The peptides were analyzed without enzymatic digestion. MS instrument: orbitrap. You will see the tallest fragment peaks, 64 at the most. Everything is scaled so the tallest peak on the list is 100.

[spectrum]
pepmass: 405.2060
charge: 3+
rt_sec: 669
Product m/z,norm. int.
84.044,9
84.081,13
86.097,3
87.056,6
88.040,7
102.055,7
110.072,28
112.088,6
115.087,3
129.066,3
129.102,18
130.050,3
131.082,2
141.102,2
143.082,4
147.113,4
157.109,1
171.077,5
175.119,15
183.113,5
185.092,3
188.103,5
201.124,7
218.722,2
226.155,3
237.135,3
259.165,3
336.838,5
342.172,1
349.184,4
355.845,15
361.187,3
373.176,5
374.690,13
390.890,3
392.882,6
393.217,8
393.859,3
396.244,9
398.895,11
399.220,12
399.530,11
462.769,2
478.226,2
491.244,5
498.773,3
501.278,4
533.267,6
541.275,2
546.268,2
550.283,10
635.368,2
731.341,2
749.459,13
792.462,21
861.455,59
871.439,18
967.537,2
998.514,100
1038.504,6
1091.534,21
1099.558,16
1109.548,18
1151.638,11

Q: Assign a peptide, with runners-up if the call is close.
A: NTHLNRESSR
Assignment confidence: 99%
Could also be: n/a

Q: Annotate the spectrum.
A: 84.044 is immonium E-H2O | 86.097 is immonium L/I | 87.056 is a1+ | 102.055 is immonium E | 110.072 is immonium H | 112.088 is immonium R-NH3 | 157.109 is y1-H2O+ | 175.119 is y1+ | 188.103 is a2+ | 349.184 is y3+ | 374.690 is y6++ | 399.530 is prec-NH3+++ | 478.226 is y4+ | 491.244 is y8-NH3++ | 541.275 is y9-H2O++ | 550.283 is y9++ | 731.341 is y6-NH3+ | 861.455 is y7+ | 998.514 is y8+ | 1099.558 is y9+

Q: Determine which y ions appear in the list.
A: y1, y3, y4, y6, y7, y8 and y9.

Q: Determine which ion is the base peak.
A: The peak at m/z 998.514 is assigned to y8+, which represents the last 8 residues (HLNRESSR), charge 1+.

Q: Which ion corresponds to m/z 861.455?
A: The peak at m/z 861.455 is y7+: the last 7 residues (LNRESSR), charge 1+.

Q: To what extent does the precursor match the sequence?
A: The m/z should be 405.2059 in theory, so the error is +0.2 ppm.